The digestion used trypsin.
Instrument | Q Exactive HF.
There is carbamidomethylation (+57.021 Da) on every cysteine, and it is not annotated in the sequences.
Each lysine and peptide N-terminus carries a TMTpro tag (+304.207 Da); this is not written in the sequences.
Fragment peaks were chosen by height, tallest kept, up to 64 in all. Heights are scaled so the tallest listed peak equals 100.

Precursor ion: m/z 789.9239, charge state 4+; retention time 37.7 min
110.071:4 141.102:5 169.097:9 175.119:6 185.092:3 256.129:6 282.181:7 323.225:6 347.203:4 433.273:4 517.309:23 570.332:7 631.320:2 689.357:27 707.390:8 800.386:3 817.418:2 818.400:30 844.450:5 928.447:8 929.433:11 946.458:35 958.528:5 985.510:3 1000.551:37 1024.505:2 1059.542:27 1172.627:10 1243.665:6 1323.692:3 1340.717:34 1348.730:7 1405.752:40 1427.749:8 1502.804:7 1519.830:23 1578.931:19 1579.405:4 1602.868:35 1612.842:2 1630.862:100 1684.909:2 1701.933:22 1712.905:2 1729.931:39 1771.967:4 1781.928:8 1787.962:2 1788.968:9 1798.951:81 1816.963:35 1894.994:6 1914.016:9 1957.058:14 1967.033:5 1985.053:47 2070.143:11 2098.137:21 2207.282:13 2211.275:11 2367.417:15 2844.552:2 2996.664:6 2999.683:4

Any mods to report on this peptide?
Yes, it has deamidation on N22.

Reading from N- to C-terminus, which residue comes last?
Arginine (R).

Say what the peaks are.
ion	m/z
H immonium	110.071
int PA-CO	141.102
int PA	169.097
y1	175.119
int SP	185.092
int SPA	256.129
int PAL	282.181
y3	347.203
b1	433.273
y5	517.309
b2	570.332
y7	689.357
b3	707.390
y8-H2O	800.386
y8	818.400
b4	844.450
y9-H2O	928.447
y9-NH3	929.433
y9	946.458
b5	1000.551
y10	1059.542
y11	1172.627
y12	1243.665
y13-NH3	1323.692
y13	1340.717
b9	1348.730
b10	1405.752
y14	1427.749
b11	1502.804
a12	1602.868
b12-H2O	1612.842
b12	1630.862
a13	1701.933
b13-NH3	1712.905
b13	1729.931
a14	1788.968
b14-H2O	1798.951
b14	1816.963
b15	1914.016
a16	1957.058
b16-H2O	1967.033
b16	1985.053
a17	2070.143
b17	2098.137

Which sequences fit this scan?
{"QHHHRPPPGGPQVSPALLQEGN[+0.9840]GLTAR": "confident"}

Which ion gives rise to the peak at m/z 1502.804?
For m/z 1502.804, the assignment is b11: the first 11 residues (QHHHRPPPGGP), charge 1+.

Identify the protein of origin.
Capping protein regulator and myosin 1 linker 2 (Carmil2, A0A8I6AF10), residues 989 to 1015 (shared; other genes: 1).

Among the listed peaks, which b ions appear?
b1, b2, b3, b4, b5, b9, b10, b11, b12, b13, b14, b15, b16 and b17.

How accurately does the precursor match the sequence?
Against the calculated m/z of 789.9238, the error is +0.1 ppm.